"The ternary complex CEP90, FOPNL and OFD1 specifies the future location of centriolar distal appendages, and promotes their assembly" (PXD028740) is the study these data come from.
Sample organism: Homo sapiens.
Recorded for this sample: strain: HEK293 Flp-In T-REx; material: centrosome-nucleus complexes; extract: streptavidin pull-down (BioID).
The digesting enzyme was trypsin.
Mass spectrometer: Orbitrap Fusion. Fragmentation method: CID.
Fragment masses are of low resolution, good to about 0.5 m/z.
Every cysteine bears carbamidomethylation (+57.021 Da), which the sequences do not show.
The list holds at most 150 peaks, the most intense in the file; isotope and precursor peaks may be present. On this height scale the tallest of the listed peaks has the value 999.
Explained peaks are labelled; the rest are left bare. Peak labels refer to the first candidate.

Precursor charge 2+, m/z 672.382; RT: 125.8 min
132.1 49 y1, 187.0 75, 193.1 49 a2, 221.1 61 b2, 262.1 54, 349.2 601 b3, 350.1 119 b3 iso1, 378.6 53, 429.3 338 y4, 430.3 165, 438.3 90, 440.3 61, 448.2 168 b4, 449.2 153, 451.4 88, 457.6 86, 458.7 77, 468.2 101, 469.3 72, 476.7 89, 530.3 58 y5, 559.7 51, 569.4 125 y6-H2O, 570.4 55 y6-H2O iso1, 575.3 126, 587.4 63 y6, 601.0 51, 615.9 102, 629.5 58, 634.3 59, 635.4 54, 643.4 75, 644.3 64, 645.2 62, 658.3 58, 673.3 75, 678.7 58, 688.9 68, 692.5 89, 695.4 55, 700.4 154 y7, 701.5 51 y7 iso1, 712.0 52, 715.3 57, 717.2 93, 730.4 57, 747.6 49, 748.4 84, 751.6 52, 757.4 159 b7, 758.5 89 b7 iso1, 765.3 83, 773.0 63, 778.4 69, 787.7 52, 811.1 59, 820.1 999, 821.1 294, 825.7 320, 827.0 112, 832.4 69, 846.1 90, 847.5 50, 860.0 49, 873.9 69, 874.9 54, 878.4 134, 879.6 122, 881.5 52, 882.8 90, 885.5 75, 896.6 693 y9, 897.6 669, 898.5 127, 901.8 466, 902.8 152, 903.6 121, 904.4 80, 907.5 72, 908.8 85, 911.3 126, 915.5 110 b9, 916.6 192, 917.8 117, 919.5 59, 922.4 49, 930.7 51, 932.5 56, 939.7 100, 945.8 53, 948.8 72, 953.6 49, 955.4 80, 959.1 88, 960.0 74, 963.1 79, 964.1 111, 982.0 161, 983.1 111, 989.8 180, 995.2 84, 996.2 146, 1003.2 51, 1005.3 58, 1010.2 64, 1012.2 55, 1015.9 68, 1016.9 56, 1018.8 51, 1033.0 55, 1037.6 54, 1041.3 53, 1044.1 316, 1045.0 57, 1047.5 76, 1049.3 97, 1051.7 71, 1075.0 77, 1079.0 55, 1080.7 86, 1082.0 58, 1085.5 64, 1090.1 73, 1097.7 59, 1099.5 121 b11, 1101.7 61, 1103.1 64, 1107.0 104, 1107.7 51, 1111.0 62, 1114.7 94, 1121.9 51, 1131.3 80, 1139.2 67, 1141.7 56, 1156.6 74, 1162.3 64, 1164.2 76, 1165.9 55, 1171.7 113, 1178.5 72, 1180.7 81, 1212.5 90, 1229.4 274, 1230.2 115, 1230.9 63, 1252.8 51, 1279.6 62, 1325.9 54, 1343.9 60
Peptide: GYQVPVLGTPSLL, confident
Mods: none
Chemical formula: C63H102N14O18
Protein match: E3 ubiquitin-protein ligase RBBP6 (RBBP6, Q7Z6E9)
Protein's organism: Homo sapiens
Observed mass: 1342.749 Da
Peptide ends: one end was not made by the enzyme
Residues whose order the peaks leave open: G1-Y2, P5-V6, P10-S11